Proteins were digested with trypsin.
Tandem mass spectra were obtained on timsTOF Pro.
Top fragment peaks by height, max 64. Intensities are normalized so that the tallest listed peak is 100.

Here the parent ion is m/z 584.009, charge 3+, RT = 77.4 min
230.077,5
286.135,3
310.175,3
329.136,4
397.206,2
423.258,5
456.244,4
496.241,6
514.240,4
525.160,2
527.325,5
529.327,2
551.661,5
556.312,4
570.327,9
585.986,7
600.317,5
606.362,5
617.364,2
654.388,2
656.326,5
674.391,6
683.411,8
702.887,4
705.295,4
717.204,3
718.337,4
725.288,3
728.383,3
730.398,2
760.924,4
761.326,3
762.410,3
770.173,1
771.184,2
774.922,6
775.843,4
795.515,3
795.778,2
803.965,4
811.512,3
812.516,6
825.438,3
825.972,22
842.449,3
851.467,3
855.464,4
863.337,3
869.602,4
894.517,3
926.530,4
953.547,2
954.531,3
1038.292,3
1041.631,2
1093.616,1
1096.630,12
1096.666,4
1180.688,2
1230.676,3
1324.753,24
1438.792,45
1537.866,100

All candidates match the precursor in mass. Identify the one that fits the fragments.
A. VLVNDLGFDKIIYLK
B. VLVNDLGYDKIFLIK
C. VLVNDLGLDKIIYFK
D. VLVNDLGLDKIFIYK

Answer D: VLVNDLGLDKIFIYK. b and y ions matched in the spectrum: 7 for A, 7 for B, 11 for C and 13 for D.

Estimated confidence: near certain, 99%
Fragment assignments: 1537.87 (y13), 1438.79 (y12), 1324.75 (y11), 825.97 (y14^2), 1096.63 (y9), 570.33 (y4), 683.41 (y5), 230.08 (ND internal), 423.26 (y3), 926.53 (y7), 760.92 (y13-NH3^2), 811.51 (y6), 310.18 (y2), 654.39 (b6), 1180.69 (b11)